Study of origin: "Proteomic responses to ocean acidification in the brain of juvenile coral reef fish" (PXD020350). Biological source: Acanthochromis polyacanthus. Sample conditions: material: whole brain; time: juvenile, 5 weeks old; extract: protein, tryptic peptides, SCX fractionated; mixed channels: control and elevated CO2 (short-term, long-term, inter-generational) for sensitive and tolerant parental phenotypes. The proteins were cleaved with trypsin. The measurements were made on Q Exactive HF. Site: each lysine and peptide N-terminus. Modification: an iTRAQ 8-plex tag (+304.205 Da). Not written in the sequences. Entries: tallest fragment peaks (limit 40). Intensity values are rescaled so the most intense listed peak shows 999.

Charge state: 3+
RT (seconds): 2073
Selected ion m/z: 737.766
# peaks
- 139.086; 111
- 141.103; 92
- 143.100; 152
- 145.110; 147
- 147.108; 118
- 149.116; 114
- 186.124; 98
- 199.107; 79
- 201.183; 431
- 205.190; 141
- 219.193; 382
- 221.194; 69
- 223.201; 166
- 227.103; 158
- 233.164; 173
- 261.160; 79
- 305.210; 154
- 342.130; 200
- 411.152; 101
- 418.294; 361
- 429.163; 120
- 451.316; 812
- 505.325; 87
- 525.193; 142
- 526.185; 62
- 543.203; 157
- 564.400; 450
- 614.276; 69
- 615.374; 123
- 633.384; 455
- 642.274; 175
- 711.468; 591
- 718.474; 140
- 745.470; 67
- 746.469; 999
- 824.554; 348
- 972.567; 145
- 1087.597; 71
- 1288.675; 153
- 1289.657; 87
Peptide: LSQLPEN[Deamidated]SNVIFLK (fair); else LSQLPENSN[Deamidated]VIFLK (speculative)
Neutral mass: 2210.276 Da
Peak identities under the best match: 199.11 internal PE-CO; 227.10 internal PE; 233.16 internal IF-CO; 261.16 internal IF; 305.21 cleaved tag; 342.13 internal PEN[Deamidated]; 418.29 b1; 429.16 internal PEN[Deamidated]S; 451.32 y1; 505.33 b2; 543.20 internal PEN[Deamidated]SN; 564.40 y2; 615.37 b3-H2O; 633.38 b3; 642.27 internal PEN[Deamidated]SNV; 711.47 y3; 718.47 a4; 746.47 b4; 824.55 y4; 972.57 b6; 1087.60 b7; 1288.68 b9